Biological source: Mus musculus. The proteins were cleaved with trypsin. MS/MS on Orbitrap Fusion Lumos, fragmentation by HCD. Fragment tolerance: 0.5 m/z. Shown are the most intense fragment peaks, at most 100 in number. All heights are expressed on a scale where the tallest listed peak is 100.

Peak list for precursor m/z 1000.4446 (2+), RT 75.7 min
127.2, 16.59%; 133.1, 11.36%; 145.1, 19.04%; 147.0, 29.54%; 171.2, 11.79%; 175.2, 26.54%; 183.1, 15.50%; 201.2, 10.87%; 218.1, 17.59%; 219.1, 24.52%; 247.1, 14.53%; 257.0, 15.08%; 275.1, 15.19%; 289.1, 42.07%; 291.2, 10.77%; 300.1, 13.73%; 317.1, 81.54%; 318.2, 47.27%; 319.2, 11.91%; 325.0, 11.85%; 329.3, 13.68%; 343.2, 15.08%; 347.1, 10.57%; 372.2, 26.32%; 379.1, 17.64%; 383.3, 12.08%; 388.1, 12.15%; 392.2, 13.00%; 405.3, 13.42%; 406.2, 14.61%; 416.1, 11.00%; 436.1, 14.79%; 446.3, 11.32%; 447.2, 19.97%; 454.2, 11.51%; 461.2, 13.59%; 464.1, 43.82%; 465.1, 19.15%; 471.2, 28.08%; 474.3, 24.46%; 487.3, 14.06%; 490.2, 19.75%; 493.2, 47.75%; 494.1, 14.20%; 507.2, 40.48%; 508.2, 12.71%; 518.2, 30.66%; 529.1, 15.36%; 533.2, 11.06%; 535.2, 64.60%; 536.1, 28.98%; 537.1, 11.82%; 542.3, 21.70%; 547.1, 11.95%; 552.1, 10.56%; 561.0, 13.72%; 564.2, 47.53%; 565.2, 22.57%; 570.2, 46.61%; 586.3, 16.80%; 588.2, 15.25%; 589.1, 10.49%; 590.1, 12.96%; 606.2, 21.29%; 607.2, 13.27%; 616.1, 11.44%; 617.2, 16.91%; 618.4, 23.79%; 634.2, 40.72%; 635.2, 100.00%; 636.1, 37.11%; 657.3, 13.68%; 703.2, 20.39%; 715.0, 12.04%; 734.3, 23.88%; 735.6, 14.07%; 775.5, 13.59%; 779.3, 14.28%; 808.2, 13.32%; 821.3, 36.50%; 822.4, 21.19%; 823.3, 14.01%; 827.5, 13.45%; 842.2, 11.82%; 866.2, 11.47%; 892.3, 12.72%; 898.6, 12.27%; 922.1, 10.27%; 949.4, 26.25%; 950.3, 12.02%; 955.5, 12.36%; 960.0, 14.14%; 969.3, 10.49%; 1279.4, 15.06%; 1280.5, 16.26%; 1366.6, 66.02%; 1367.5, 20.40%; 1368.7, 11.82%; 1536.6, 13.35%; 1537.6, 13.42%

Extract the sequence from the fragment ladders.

Given a precursor m/z of 1000.4446 and a charge of 2+, the neutral mass equals 1998.875 Da.

The y ladder begins at 19.018 (water plus a proton) and is read from the C-terminus:
y1 175.2: +156.2 = R
y3 406.2: +231.0 = perhaps A + C(+57.02) (order unknown)
y4 493.2: +87.0 = S
y5 564.2: +71.0 = A
y6 635.2: +71.0 = A
y7 734.3: +99.1 = V
y8 821.3: +87.0 = S
y9 949.4: +128.1 = K/Q
y? 1279.4: +330.0 = unidentified residues
y? 1366.6: +87.2 = S
y? 1536.6: +170.0 = perhaps A + V, or G + L/I (order unknown)
MH+ minus the last y ion: 463.3 = unidentified residues

b series, reading in from the N-terminus, initial value a proton (1.007):
b2 218.1: +217.1 = perhaps C(+57.02) + G (order unknown)
b3 317.1: +99.0 = V
b4 464.1: +147.0 = a gap consistent with F, or M(+15.99)
b5 535.2: +71.1 = A
b6 634.2: +99.0 = V

Putting the steps together: <gap 217.1>V<gap 147.0>AVS<gap 330.0>(K/Q)SVAAS<gap 231.0>R. This is not a full sequence.

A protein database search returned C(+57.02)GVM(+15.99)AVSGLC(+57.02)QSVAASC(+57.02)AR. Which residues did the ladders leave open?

C(+57.02)G accounts for the 217.1 gap (calc. 217.052).
M(+15.99) accounts for the 147.0 gap (calc. 147.035).
GLC(+57.02) accounts for the 330.0 gap (calc. 330.136).
C(+57.02)A accounts for the 231.0 gap (calc. 231.068).
The whole peptide comes to 1998.874 Da, against 1998.875 measured.

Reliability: very high, 99%
Ion assignments: y1 = 175.2, b2 = 218.1, a3 = 289.1, b3 = 317.1, y3 = 406.2, a4 = 436.1, b4 = 464.1, y4 = 493.2, y4 M+1 = 494.1, a5 = 507.2, b5 = 535.2, b5 M+1 = 536.1, y5 = 564.2, y5 M+1 = 565.2, a6 = 606.2, b6-H2O = 616.1, y6-H2O = 617.2, b6 = 634.2, y6 = 635.2, y6 M+1 = 636.1, b7-H2O = 703.2, y7 = 734.3, y8 = 821.3, y8 M+1 = 822.4, y9 = 949.4, y9 M+1 = 950.3, y12 = 1279.4, y13 = 1366.6, y13 M+1 = 1367.5, y15 = 1536.6, y15 M+1 = 1537.6